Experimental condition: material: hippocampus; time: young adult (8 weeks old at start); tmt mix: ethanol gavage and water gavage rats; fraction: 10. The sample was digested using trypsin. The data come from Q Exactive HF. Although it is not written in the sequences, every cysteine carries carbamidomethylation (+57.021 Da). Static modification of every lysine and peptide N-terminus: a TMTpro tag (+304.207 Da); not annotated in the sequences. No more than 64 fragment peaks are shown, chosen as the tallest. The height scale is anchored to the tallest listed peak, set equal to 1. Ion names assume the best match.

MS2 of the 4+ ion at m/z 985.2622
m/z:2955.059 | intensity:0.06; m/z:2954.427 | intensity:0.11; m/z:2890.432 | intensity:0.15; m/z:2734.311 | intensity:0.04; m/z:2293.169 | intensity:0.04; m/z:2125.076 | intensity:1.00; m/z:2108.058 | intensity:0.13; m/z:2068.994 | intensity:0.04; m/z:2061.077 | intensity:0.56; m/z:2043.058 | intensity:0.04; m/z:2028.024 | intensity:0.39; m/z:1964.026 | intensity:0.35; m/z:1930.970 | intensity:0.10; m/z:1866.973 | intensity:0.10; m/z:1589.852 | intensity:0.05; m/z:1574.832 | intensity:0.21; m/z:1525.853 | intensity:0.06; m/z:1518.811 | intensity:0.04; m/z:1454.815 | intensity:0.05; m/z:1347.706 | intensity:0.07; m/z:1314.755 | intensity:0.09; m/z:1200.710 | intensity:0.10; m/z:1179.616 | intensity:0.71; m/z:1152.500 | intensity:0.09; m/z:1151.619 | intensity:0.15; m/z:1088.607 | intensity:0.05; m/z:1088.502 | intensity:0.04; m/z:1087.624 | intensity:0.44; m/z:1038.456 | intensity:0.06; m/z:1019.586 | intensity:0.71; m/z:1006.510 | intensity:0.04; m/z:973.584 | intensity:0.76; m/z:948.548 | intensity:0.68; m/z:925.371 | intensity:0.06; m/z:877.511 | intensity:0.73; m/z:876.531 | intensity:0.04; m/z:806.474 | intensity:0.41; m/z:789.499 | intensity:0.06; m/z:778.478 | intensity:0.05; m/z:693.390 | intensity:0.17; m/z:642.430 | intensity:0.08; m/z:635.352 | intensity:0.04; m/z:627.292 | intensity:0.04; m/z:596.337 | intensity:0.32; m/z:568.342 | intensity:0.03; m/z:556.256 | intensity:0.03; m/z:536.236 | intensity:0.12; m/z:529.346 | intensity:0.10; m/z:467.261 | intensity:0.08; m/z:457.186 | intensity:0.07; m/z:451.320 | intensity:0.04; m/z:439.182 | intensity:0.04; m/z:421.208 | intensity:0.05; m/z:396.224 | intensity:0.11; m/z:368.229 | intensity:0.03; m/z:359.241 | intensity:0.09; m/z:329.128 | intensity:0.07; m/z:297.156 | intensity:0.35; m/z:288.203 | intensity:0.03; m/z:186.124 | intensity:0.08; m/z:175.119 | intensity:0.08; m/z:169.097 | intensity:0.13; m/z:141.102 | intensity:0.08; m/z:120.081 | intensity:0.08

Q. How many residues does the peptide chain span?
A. It contains 36 residues.

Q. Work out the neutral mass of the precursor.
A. 3937.020 Da, found by subtracting 1.00728 from the m/z and multiplying the difference by 4.

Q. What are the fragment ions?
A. 120.08 imm F, 141.10 int PA-CO, 169.10 int PA, 175.12 y1, 288.20 y2, 297.16 int PAQ, 329.13 int ACP, 359.24 y3, 396.22 int PAQV, 421.21 int PPPE, 439.18 int PPED, 457.19 int CPAQ, 467.26 int PAQVA, 529.35 y5, 536.24 int PPPED, 568.34 a3, 596.34 b3, 642.43 y6, 693.39 b4, 778.48 a5, 789.50 y7, 806.47 b5, 876.53 y8, 877.51 b6, 948.55 b7, 973.58 y9, 1019.59 b8, 1087.62 y10, 1151.62 a9, 1179.62 b9, 1200.71 y11, 1314.76 y12, 1347.71 b11, 1454.82 y14-CH4SO, 1518.81 y14, 1525.85 y15-CH4SO, 1574.83 b13, 1589.85 y15, 1866.97 y18-CH4SO, 1930.97 y18, 1964.03 y19-CH4SO, 2028.02 y19, 2061.08 y20-CH4SO, 2108.06 y20-NH3, 2125.08 y20, 2293.17 y22

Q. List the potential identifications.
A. GSFPLAAACPAQVAPAPPPEDAGM[Oxidation]NLNPSFLGIALR
Estimated probability: 99%